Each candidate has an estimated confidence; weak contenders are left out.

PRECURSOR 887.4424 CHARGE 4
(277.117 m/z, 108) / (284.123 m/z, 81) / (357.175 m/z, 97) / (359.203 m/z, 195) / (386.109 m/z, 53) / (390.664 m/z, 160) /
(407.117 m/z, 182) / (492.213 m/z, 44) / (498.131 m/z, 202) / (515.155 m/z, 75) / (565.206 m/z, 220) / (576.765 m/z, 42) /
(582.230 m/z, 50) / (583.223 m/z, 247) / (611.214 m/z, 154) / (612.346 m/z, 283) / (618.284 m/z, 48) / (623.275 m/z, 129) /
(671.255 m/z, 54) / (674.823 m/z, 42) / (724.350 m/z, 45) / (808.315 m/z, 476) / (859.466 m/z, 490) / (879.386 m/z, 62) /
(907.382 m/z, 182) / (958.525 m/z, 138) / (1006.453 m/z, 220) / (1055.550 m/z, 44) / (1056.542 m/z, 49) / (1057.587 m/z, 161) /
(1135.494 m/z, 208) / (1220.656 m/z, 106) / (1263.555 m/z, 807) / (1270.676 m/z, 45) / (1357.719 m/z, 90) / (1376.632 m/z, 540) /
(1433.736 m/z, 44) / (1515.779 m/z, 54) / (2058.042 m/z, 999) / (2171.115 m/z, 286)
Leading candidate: (+57.02)-HTTC(+57.02)NHVVEQLLPTSAWGTHYVVPTLASQSR (doubtful, 30%) or H(+57.02)TTC(+57.02)NHVVEQLLPTSAWGTHYVVPTLASQSR (doubtful, 5%) or anything else (leaning, 65%)
These differ only in where the modification sits.
Precursor neutral mass: 3545.740 Da
Assigned peaks under the best match:
2058.042  y19
1263.555  b10
1376.632  b11
859.466  y8
808.315  b6
2171.115  y20
1006.453  b8
1135.494  b9
907.382  b7
1057.587  y10
958.525  y9
623.275  b10-H2O^2+
1220.656  y11
357.175  internal VEQ
1357.719  y12
879.386  a7
671.255  b5
1515.779  y14

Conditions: The sample material stems from Homo sapiens. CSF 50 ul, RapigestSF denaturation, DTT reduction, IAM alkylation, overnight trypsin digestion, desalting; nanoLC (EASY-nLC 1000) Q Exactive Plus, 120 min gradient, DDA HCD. Sample details: material: cerebrospinal fluid. Proteins were cut into peptides with trypsin. The software merged each recognised isotope cluster into one peak at charge 1.